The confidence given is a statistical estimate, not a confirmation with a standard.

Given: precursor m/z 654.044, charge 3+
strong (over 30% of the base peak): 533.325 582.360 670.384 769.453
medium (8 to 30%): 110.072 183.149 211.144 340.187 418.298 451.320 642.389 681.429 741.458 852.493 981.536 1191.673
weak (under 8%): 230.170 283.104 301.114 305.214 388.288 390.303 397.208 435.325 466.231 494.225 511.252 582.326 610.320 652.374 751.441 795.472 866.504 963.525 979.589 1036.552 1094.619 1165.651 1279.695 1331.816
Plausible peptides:
1. (tmtpro)-IDHVPLEGNVMK(tmtpro) (99%)
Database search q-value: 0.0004; Protein: Nidogen-1 (NID1, A0A9F2R418); Position in protein: 954-965; Protein's organism: Python bivittatus; Neutral mass: 1959.110 Da
Annotation: y1 451.320; y2 582.360; y3 681.429; y4 795.472; y5 852.493; y6 981.536; y7 1094.619; y8 1191.673; b1 418.298; b2 533.325; b3 670.384; b4 769.453; b5 866.504; b6 979.589; b8 1165.651; b9 1279.695; y6-H2O 963.525; b3-H2O 652.374; b4-H2O 751.441; a1 390.303; a3 642.389; a4 741.458; internal PL-CO 183.149; internal PL 211.144; internal EGN-H2O 283.104; internal EGN 301.114; internal PLE 340.187; internal PLEG 397.208; internal PLEGN 511.252; internal PLEGNV 610.320; imm(H) 110.072; tag ion 305.214

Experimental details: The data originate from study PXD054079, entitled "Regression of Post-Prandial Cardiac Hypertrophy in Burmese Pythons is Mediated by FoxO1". Sample from Python bivittatus. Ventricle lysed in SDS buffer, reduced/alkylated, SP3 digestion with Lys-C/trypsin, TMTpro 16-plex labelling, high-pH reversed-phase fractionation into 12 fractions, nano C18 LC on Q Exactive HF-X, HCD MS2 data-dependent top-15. The sample: material: heart ventricle tissue; mixed: pooled feeding timepoints (TMT multiplex). Proteins were digested with trypsin. Instrument: Q Exactive HF-X. Multiply charged fragments may be listed at their singly charged m/z, since the data were charge-deconvoluted.